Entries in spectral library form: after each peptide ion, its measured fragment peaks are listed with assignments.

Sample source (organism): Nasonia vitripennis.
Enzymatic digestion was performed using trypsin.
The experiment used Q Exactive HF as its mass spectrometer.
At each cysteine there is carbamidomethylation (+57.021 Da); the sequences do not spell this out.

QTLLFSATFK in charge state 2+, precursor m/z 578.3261
84.045 (10) Imm-Q-NH3
84.081 (16) Imm-K-NH3
86.097 (100) Imm-L/I
87.055 (4)
89.071 (4)
101.071 (8) a1
102.055 (7)
104.053 (8)
110.071 (12)
120.081 (42) Imm-F
129.102 (33) y1-H2O
130.064 (5)
130.086 (10) y1-NH3
136.076 (21)
143.118 (6)
147.112 (21) y1
157.133 (10)
159.092 (10)
173.128 (6)
175.119 (9)
183.076 (5)
184.107 (4)
185.092 (7)
185.128 (5)
185.164 (4)
199.180 (6) int(LL-CO)
200.103 (14)
200.138 (4)
201.123 (7)
204.134 (5)
212.102 (8) b2-H2O
213.087 (7) b2-NH3
215.139 (14) int(TL)
227.174 (4) int(LL)
230.112 (6) b2
234.123 (4)
243.133 (12)
244.092 (6)
244.163 (4)
261.157 (5) int(LF)
280.165 (4)
294.181 (7) y2
308.160 (4)
325.186 (6) b3-H2O
326.168 (6) b3-NH3
395.226 (4) y3
532.306 (4)
533.294 (5)
546.771 (4)
553.298 (15) y5
555.304 (5)
560.308 (4)
569.324 (16) p-H2O++
582.224 (6)
645.394 (7)
674.381 (6)
700.366 (23) y6
726.455 (11)
727.446 (4)
802.436 (5)
812.410 (4)
813.447 (13) y7
915.520 (6)
926.532 (8) y8
Confidence in the match: almost certain, 99%

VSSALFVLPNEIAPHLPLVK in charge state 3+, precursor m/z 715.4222
159.092 (10)
159.113 (11) a2
169.097 (9) b2-H2O
175.119 (12)
183.149 (15) int(LP-CO)
185.165 (19) int(VL-CO)
187.108 (19) b2
199.180 (11)
201.124 (11)
211.144 (12) int(LP)
212.103 (20) int(PN)
213.160 (11) int(VL)
215.139 (9)
219.149 (21) int(FV-CO)
228.097 (16) int(SSA-H2O)
233.165 (11) int(LF-CO)
238.118 (13)
242.150 (15)
244.165 (13)
246.108 (21) int(SSA)
246.182 (9) y2
247.144 (35) int(FV)
251.150 (10) int(HL)
254.150 (9) int(SAL-H2O)
256.129 (33) b3-H2O
261.159 (26) int(LF)
272.124 (9)
272.161 (14) int(SAL)
327.167 (22) b4-H2O
332.197 (10) int(ALF)
341.145 (41) int(PNE)
345.178 (12) b4
359.193 (27) int(SSAL)
360.229 (23) int(LFV)
419.232 (11) int(SALF)
430.267 (11)
446.238 (9)
454.231 (24) int(LPNE)
456.318 (56) y4
470.253 (9)
516.243 (12)
525.266 (16) int(PNEIA)
587.318 (9) b6-H2O
605.340 (12) b6
664.391 (100) y12++
720.933 (30) y13++
737.385 (15)
775.499 (9)
776.500 (12)
803.517 (72) y7
823.397 (13)
864.436 (10)
872.467 (28)
874.555 (52) y8
876.552 (9)
947.981 (9)
948.485 (13)
987.639 (26) y9
1059.680 (16)
1181.675 (10)
1187.745 (25)
1230.725 (14) y11
1327.775 (79) y12
1440.859 (10) y13
Confidence in the match: almost certain, 99%

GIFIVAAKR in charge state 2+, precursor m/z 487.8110
70.066 (22)
72.081 (56) Imm-V
74.061 (6)
84.045 (9)
84.081 (32) Imm-K-NH3
86.097 (100) Imm-L/I
87.056 (5)
101.071 (6)
102.055 (10)
110.071 (19)
112.087 (5) Imm-R-NH3
120.081 (84) Imm-F
129.102 (69)
130.086 (11)
136.075 (15)
138.055 (5)
143.118 (42) a2
145.097 (4)
147.076 (5)
147.112 (21)
157.133 (15)
169.134 (5)
171.113 (20) b2
175.119 (32) y1
183.112 (5)
185.128 (8)
185.165 (16) int(IV-CO)
187.144 (4)
200.139 (6) int(AK)
201.123 (8)
204.134 (5)
213.160 (5) int(IV)
217.134 (4)
226.118 (5)
228.135 (7)
233.164 (20) int(IF-CO)
244.128 (5)
245.127 (4)
260.195 (8)
261.159 (10) int(IF)
262.140 (6)
272.680 (7) y5++
273.158 (10)
275.208 (6)
288.202 (6)
318.181 (29) b3
329.222 (7) y6++
373.709 (4)
374.252 (5) y3
402.757 (20) y7++
439.255 (7)
445.288 (26) y4
462.266 (5)
479.776 (9)
520.288 (11)
534.269 (4)
535.263 (4)
544.356 (57) y5
570.178 (6)
657.440 (23) y6
672.337 (4)
681.339 (4)
755.346 (4)
804.509 (19) y7
Confidence in the match: almost certain, 99%

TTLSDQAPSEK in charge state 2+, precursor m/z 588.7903
84.045 (7) Imm-E-H2O
84.081 (37) Imm-K-NH3
86.097 (96) Imm-L/I
101.071 (16) Imm-Q
110.071 (17)
120.081 (7)
129.066 (7)
129.102 (100) y1-H2O
130.086 (50) y1-NH3
136.076 (15)
141.066 (7)
146.092 (7)
147.112 (64) y1
157.097 (16)
159.076 (31)
173.092 (8)
175.106 (59) a2
185.092 (41) b2-H2O
187.071 (35)
187.144 (15) int(TL-CO)
201.088 (23)
201.123 (16) int(LS)
203.103 (59) b2
214.117 (8)
215.138 (7) int(TL)
216.098 (7)
218.151 (30)
232.111 (23)
240.096 (24)
248.160 (32)
258.107 (7)
260.198 (26)
262.139 (7)
270.181 (25)
271.184 (30)
298.174 (29) b3-H2O
302.504 (9)
318.220 (6)
330.130 (24)
342.216 (16)
343.222 (19)
343.263 (7)
359.191 (7)
370.252 (7)
414.296 (6)
442.228 (12) y4-H2O
442.291 (8)
460.241 (67) y4
478.200 (12)
531.277 (23) y5
570.291 (7)
578.800 (23)
602.314 (8)
642.298 (8) y6-NH3
659.328 (14) y6
674.333 (18)
691.356 (14)
774.359 (32) y7
788.374 (19)
805.395 (16)
861.396 (95) y8
915.564 (15)
918.472 (14)
974.475 (62) y9
Confidence in the match: almost certain, 99%